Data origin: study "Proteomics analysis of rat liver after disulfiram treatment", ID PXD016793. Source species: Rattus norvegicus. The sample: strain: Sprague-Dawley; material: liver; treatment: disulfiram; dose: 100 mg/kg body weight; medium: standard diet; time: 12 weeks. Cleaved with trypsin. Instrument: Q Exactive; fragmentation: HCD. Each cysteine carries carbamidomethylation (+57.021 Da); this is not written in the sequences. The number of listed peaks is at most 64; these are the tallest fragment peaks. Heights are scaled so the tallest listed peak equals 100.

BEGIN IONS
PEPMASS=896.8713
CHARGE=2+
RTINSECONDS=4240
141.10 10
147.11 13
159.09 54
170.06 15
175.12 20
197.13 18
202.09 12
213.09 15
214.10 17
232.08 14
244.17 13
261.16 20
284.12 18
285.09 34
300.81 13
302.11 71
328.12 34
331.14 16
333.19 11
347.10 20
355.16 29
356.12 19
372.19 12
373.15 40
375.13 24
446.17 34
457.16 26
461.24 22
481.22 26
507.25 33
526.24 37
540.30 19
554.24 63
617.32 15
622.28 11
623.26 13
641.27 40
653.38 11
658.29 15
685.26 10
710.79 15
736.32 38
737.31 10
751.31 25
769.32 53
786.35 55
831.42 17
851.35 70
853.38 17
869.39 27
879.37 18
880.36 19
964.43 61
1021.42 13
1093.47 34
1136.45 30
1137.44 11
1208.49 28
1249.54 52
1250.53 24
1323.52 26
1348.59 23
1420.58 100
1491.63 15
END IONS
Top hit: WDAPDDELDNDSSSAR (99%)
Modifications: none
Molecular formula: C72H105N21O33
Theoretical neutral mass: 1791.7184 Da
Cleavages seen: 12 of 15
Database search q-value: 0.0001
Measured neutral mass: 1791.728 Da
Order not shown by the fragments: W1-D2, S14-A15
What each peak is: 159.09 (imm(W)) | 175.12 (y1) | 284.12 (internal DAP) | 302.11 (b2) | 333.19 (y3) | 373.15 (b3) | 457.16 (internal PDDE) | 507.25 (y5) | 622.28 (y6) | 685.26 (internal PDDELD) | 710.79 (y13^2) | 736.32 (y7) | 737.31 (y14-H2O^2) | 851.35 (y8) | 964.43 (y9) | 1093.47 (y10) | 1208.49 (y11) | 1323.52 (y12) | 1420.58 (y13) | 1491.63 (y14)